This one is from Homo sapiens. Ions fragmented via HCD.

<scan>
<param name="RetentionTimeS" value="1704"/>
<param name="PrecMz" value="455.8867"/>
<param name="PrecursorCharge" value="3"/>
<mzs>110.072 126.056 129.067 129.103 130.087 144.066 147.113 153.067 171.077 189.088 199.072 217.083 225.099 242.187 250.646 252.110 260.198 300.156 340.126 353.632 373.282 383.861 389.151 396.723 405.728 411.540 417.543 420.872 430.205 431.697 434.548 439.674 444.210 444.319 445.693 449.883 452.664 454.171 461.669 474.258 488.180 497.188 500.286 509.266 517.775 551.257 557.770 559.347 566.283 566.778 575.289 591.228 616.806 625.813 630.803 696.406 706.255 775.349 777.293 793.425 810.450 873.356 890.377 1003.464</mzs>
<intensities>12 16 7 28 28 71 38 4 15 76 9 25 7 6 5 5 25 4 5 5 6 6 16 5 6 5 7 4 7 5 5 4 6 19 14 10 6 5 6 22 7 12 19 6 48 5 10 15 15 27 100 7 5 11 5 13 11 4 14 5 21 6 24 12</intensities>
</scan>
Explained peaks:
ion	m/z
y1	147.113
y2	260.198
y3	373.282
y4	444.319
y5	559.347
y6	696.406
y7	810.450
y7^2	405.728
y8^2	474.258
y9^2	517.775
y10^2	575.289
y10^3	383.861
y11^2	625.813
y11^3	417.543
b2	217.083
b8^2	461.669
b9^2	497.188
y1-18	129.103
y1-17	130.087
y2-18	242.187
y7-17	793.425
y7-18^2	396.723
y9-17^2	509.266
y10-18^2	566.283
y10-17^2	566.778
y11-18^2	616.806
b2-18	199.072
b8-18^2	452.664
b9-18^2	488.180
a2	189.088
precursor-18^3	449.883
int SH	225.099
int HN	252.110
int DAL	300.156
int N[Deamidated]SH	340.126
int N[Deamidated]SHN	454.171
Imm-H	110.072
Leading candidate: DTN[Deamidated]SHNHDALLK (firm)
Modified residues: deamidation on N3
Theoretical neutral mass: 1364.6321 Da
Share of listed intensity explained: 68%
Cleavages seen: 11 of 11